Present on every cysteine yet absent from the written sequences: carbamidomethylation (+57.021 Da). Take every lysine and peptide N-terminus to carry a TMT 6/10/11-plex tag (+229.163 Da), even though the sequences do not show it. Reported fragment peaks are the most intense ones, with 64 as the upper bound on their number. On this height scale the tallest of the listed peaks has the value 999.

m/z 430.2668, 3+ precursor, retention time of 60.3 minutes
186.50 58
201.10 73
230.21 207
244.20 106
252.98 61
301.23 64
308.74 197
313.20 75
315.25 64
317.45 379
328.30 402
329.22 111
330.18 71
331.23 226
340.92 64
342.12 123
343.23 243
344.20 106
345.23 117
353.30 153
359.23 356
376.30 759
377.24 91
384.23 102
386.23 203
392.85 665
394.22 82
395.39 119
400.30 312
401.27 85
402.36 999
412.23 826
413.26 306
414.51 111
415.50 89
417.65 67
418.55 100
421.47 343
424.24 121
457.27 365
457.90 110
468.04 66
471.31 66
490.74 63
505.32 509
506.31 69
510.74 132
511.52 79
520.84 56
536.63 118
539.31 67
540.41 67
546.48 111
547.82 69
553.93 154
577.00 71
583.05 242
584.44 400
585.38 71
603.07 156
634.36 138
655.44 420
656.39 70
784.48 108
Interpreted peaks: 301.23 is a1 | 328.30 is b5^2+ | 353.30 is y4^2+ | 376.30 is y1 | 377.24 is y1 isotope | 392.85 is b6^2+ | 400.30 is b2 | 401.27 is b2 isotope | 424.24 is prec-18^3+ | 457.27 is b7^2+ | 471.31 is b3 | 505.32 is y2 | 506.31 is y2 isotope | 584.44 is b4 | 585.38 is b4 isotope | 634.36 is y3 | 655.44 is b5 | 656.39 is b5 isotope | 784.48 is b6
Hits:
1. VAALAEEK, 0.99
Monoisotopic mass: 1287.7804 Da
Mass error: -1.4 ppm
Intensity explained: 39%
Bond coverage: 6 of 7
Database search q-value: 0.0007
Source protein: Periplakin (PPL, O60437)
Location: 1038-1045
Protein's organism: Homo sapiens
Precursor neutral mass: 1287.779 Da
Order taken from the database: V1-A2

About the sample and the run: The sample under study is from Homo sapiens. The sample: fraction: 2. The digest was prepared with trypsin. Fragmentation by CID; spectra measured on Orbitrap Fusion Lumos. Fragment tolerance: 0.5 m/z.